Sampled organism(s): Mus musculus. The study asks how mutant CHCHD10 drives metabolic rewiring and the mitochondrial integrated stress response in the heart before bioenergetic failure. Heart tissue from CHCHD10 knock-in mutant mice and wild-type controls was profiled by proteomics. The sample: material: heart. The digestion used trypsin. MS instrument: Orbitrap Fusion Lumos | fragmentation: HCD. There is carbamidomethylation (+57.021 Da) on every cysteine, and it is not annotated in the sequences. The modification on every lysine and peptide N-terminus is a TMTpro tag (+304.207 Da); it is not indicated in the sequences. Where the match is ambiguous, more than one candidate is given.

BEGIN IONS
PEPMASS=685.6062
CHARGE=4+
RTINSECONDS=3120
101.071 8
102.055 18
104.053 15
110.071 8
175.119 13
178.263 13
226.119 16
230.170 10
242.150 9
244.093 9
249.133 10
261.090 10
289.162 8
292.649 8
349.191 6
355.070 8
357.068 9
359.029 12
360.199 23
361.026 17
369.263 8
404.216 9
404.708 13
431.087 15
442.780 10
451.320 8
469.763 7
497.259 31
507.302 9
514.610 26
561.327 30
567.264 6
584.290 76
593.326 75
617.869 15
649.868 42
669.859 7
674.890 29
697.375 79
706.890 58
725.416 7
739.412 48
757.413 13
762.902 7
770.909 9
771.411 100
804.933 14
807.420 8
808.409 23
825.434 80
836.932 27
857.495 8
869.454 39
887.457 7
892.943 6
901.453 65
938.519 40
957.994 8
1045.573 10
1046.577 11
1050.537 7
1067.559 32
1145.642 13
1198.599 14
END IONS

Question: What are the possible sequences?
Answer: KM(+15.99)EGDLNEMEIQLSHANR
Conf.: confident

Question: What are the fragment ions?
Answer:
175.119  y1
289.162  y2
360.199  y3
497.259  y4
249.133  y4++
584.290  y5
292.649  y5++
697.375  y6
349.191  y6++
825.434  y7
938.519  y8
469.763  y8++
1067.559  y9
1198.599  y10
369.263  b1++
442.780  b2++
507.302  b3++
593.326  b5++
649.868  b6++
706.890  b7++
771.411  b8++
836.932  b9++
901.453  b10++
957.994  b11++
567.264  y5-NH3
807.420  y7-H2O
808.409  y7-NH3
404.216  y7-H2O++
404.708  y7-NH3++
1050.537  y9-NH3
762.902  b8-NH3++
892.943  b10-NH3++
242.150  int. IQ
244.093  int. NE
261.090  int. EM
101.071  immonium Q
102.055  immonium E
104.053  immonium M
110.071  immonium H

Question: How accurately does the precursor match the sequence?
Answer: The deviation from the calculated m/z of 685.6067 is -0.7 ppm.